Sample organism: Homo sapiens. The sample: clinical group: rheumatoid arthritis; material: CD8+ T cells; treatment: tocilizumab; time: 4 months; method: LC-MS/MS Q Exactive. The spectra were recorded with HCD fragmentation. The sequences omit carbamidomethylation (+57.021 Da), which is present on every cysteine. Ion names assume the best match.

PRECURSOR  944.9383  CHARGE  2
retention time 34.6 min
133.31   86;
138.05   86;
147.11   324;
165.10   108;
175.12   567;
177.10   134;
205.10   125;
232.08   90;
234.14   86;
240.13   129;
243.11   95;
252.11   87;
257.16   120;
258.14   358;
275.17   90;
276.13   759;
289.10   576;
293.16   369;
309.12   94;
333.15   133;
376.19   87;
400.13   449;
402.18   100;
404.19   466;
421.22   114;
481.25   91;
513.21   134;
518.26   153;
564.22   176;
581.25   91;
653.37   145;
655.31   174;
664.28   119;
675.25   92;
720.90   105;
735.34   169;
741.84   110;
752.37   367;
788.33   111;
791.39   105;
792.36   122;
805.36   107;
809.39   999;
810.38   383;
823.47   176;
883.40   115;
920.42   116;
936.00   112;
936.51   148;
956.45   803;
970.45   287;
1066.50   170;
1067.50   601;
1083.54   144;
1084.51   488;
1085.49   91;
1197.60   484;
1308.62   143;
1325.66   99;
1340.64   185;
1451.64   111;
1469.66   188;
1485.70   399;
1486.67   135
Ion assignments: 147.11: y1 +K | 275.17: y2 +Q | 518.26: y4 +NE | 655.31: y5 +H | 752.37: y6 +P | 809.39: y7 +G | 956.45: y8 +F | 1084.51: y9 +Q | 1197.60: y10 +I | 1325.66: y11 +Q | 1485.70: y12 +C | 276.13: b3 +AGF | 404.19: b4 +Q | 564.22: b5 +C | 805.36: b7 +QI | 257.16: y2-H2O | 258.14: y2-NH3 | 735.34: y6-NH3 | 791.39: y7-H2O | 792.36: y7-NH3 | 1066.50: y9-H2O | 1067.50: y9-NH3 | 1308.62: y11-NH3 | 675.25: b6-NH3 | 788.33: b7-NH3 | 376.19: a4 | 177.10: int. GF-CO | 205.10: int. GF | 252.11: int. HN | 289.10: int. QC | 333.15: int. GFQ | 402.18: int. CQI
Interpretation: AGFQCQIQFGPHNEQK, 99%
Chemical formula: C82H121N25O25S; Calculated mass: 1887.8686 Da; Precursor error: -3.5 ppm; Matched intensity: 63%; Measured neutral mass: 1887.862 Da; Order not fixed by the main ion series: A1-F3, N13-E14